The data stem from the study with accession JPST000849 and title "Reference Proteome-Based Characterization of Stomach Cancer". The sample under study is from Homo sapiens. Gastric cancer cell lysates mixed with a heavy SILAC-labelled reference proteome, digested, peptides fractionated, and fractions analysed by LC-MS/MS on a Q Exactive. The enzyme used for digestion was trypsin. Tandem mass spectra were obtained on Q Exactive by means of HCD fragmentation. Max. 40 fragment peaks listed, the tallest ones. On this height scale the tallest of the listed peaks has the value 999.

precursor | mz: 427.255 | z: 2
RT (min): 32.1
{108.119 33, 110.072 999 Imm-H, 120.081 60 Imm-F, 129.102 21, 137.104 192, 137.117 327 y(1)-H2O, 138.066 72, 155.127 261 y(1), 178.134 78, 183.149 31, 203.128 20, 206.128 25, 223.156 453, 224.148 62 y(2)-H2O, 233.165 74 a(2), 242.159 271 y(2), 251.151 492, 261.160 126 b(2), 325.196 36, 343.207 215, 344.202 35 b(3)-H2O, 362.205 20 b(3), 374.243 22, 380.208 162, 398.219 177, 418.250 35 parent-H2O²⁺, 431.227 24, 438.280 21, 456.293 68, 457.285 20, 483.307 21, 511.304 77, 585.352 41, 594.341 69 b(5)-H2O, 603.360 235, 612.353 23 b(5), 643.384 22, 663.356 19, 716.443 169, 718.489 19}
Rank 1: FITHISK(+8), probability 0.95
PTMs: a heavy SILAC label on K7
Calculated mass: 852.4949 Da
Matched intensity: 46%
Backbone bonds with an ion: 4 of 6
From protein: Mediator of RNA polymerase II transcription subunit 23 (MED23, Q9ULK4)
Protein positions: 1331-1337
Order taken from the database: F1-I2, H4-I5